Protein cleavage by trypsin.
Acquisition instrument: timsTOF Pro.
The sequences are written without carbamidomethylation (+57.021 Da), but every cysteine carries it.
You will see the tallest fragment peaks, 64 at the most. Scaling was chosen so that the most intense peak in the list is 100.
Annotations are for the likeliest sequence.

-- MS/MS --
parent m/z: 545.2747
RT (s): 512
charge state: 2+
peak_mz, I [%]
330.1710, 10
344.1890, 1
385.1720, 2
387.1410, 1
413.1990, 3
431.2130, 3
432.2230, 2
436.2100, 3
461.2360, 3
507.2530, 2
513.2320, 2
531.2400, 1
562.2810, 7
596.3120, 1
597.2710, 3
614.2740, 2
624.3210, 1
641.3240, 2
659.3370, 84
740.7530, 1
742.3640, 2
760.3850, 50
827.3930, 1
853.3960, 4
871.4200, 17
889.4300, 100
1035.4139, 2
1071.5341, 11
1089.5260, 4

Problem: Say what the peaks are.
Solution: 461.2360 = y4 | 562.2810 = y5 | 659.3370 = y6 | 760.3850 = y7 | 889.4300 = y8 | 330.1710 = b3 | 431.2130 = b4 | 641.3240 = y6-H2O | 742.3640 = y7-H2O | 871.4200 = y8-H2O | 436.2100 = y8-H2O++ | 413.1990 = b4-H2O | 385.1720 = int(PTGE) | 513.2320 = int(PTGEQ)

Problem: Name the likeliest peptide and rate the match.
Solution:
#1 SIETPTGEQK, 0.99

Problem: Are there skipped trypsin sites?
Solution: No missed sites.

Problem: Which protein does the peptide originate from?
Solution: EF-hand domain-containing protein (AM587_10015771, A0A0W8DWC5), residues 246 to 255; it is shared, with other genes numbering 1.

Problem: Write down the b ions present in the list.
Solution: b3 and b4.

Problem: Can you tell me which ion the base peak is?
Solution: The annotation at m/z 889.4300 is y8, which stands for the last 8 residues (ETPTGEQK), charge 1+.